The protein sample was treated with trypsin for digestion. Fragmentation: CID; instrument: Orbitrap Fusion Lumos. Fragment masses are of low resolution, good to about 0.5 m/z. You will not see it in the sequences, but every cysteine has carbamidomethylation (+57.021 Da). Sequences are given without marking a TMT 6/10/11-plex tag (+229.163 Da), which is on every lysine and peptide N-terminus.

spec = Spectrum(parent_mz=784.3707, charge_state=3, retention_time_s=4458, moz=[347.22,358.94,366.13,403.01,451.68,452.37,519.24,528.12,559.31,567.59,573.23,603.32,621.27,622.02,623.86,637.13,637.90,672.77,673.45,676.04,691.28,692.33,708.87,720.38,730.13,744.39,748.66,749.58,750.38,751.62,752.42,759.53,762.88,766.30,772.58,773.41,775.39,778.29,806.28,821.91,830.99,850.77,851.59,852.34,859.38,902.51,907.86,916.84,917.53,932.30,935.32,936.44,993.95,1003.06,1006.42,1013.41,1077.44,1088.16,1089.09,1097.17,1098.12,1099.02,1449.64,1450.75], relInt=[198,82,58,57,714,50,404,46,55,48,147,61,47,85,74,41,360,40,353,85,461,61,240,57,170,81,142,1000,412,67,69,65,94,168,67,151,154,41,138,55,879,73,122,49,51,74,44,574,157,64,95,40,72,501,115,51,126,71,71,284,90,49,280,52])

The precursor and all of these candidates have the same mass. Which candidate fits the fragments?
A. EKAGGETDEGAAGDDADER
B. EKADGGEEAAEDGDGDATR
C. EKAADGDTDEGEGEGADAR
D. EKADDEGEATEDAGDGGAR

B, which is EKADGGEEAAEDGDGDATR.

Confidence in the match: near certain
Peak annotations:
m/z 347.22: y3 +ATR
m/z 519.24: y5 +GD
m/z 691.28: y7 +GD
m/z 806.28: y8 +D
m/z 935.32: y9 +E
m/z 1006.42: y10 +A
m/z 1077.44: y11 +A
m/z 1449.64: y15
m/z 358.94: b2(2+) +EK
m/z 902.51: b4 +AD
m/z 451.68: b4(2+)
m/z 573.23: b7(2+) +GGE
m/z 637.90: b8(2+) +E
m/z 673.45: b9(2+) +A
m/z 708.87: b10(2+) +A
m/z 773.41: b11(2+) +E
m/z 830.99: b12(2+) +D
m/z 859.38: b13(2+) +G
m/z 916.84: b14(2+) +D
m/z 1003.06: b16(2+) +GD
m/z 1089.09: b18(2+) +AT
m/z 821.91: b12-H2O(2+)
m/z 993.95: b16-H2O(2+)
m/z 759.53: a3
m/z 692.33: y7 iso1
m/z 1450.75: y15 iso1